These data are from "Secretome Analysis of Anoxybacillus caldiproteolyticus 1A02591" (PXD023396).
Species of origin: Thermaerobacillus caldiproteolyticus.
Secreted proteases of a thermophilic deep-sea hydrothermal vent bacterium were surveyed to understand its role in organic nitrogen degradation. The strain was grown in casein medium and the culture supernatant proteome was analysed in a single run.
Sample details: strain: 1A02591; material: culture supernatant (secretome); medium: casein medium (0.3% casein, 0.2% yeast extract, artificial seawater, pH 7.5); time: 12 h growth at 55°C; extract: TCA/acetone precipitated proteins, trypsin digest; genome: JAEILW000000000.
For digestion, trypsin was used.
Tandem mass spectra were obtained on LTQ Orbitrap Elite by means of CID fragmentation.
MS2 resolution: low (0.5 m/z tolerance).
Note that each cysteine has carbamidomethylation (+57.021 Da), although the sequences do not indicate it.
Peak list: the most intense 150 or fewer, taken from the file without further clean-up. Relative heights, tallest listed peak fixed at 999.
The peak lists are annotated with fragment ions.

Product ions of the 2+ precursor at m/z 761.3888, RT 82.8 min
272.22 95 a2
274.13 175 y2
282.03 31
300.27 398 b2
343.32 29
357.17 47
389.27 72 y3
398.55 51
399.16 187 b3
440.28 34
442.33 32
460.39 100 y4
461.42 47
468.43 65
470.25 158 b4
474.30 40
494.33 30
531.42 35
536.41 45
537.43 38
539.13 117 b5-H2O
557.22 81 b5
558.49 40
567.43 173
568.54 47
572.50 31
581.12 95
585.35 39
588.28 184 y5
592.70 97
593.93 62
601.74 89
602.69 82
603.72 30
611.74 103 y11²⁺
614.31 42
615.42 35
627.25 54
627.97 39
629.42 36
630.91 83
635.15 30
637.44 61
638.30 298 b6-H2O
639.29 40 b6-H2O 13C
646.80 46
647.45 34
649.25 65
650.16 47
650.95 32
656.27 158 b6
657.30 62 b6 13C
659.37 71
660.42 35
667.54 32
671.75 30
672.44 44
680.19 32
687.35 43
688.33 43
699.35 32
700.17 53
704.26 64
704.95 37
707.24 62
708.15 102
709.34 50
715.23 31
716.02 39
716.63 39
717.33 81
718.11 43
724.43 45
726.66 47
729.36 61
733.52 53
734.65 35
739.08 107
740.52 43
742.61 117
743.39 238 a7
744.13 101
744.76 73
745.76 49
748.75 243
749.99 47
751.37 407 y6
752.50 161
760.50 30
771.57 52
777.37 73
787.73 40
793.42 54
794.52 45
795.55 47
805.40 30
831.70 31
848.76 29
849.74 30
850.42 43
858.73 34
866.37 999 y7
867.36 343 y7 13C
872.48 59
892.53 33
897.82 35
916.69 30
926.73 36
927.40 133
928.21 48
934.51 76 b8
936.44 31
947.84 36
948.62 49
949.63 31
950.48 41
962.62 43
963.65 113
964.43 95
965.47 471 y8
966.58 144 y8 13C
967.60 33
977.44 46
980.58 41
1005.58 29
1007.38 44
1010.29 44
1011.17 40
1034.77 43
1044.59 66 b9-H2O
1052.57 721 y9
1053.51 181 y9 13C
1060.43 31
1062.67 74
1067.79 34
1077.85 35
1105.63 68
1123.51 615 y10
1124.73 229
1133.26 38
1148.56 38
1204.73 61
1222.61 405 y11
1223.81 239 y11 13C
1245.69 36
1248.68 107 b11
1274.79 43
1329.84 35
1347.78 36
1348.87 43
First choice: LWVASVDYQADVR (confidence 99%)
Chemical formula: C69H104N18O21
Calculated monoisotopic mass: 1520.7623 Da
Error: +0.5 ppm
Explained intensity: 53%
Precursor neutral mass: 1520.763 Da